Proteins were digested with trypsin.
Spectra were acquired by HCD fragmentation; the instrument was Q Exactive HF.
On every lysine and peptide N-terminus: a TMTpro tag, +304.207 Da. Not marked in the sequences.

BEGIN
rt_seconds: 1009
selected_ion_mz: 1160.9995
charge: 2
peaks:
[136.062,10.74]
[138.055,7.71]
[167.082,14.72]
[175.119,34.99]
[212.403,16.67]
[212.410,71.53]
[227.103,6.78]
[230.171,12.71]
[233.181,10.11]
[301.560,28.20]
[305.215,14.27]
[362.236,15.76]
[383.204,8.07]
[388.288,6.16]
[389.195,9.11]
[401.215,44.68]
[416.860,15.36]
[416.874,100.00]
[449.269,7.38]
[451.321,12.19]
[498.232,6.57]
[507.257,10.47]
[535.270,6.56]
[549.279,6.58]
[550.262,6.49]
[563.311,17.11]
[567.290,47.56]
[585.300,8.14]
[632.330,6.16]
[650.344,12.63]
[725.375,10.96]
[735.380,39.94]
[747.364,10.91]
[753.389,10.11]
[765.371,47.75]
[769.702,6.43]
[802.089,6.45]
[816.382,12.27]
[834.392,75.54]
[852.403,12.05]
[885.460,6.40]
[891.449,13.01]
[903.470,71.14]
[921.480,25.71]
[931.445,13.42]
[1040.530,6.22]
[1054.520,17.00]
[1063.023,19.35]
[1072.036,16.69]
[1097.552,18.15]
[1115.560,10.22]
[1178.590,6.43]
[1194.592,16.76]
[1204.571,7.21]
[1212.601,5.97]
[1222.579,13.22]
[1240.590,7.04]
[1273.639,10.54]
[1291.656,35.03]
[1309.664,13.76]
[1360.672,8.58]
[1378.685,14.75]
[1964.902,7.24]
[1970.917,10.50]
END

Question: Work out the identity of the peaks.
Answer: 175.119 (y1), 227.103 (PE internal), 305.215 (intact tag), 362.236 (b1), 383.204 (y3-H2O), 389.195 (PPGH internal), 401.215 (y3), 449.269 (b2), 549.279 (y11-H3PO4(2+)), 563.311 (b3), 567.290 (y5-H3PO4), 632.330 (b4-H2O), 650.344 (b4), 735.380 (y7-H3PO4), 747.364 (b5-H2O), 765.371 (b5), 834.392 (b6-H3PO4), 903.470 (y9-H3PO4), 931.445 (b7-H3PO4), 1040.530 (y10-H3PO4), 1097.552 (y11-H3PO4), 1194.592 (y12-H3PO4), 1222.579 (b10-H3PO4), 1291.656 (y13-H3PO4)

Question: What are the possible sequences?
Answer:
* GSNSDS[Phospho]PPGHPAPAPS[Phospho]PER [99%]

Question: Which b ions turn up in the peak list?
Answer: b1, b2, b3, b4 and b5.